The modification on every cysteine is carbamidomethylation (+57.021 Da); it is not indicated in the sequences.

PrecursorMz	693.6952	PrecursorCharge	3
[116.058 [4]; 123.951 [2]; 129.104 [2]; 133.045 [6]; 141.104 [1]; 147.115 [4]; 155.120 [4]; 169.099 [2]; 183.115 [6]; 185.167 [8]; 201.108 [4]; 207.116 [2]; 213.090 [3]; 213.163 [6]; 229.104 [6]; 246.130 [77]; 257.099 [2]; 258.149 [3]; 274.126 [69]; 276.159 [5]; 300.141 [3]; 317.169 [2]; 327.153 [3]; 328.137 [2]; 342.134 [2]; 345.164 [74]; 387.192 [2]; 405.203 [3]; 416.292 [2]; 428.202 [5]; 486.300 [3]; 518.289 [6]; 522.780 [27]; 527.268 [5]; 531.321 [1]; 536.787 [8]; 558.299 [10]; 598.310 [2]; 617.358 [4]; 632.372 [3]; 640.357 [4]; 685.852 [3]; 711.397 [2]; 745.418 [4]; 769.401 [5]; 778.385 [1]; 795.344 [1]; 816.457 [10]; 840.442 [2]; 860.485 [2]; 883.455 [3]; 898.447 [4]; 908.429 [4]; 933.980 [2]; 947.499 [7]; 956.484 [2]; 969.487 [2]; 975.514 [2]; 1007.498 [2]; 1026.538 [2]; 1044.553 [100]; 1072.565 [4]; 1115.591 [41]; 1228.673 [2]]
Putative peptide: SFMDKGELVPDEVTN[Deamidated]GIVK
Probability: 0.90
PTMs: deamidation on N15; Molecular formula: C91H147N21O32S; Theoretical neutral mass: 2078.0242 Da; Explained intensity: 6%; Observed mass: 2078.064 Da
Peak annotations: y1 147.115; y4 416.292; y5 531.321; y6 632.372; y8 860.485; y9 975.514; y10 1072.565; y10²⁺ 536.787; b7 795.344; b8 908.429; b9 1007.498; y1-H2O 129.104; a2 207.116

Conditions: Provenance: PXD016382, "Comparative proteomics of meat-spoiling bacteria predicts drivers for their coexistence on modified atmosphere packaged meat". The sample: material: bacterial cells; medium: meat simulation medium; time: exponential growth phase. Peptides were produced with trypsin as the protease. Data were collected with HCD fragmentation on Q Exactive HF-X.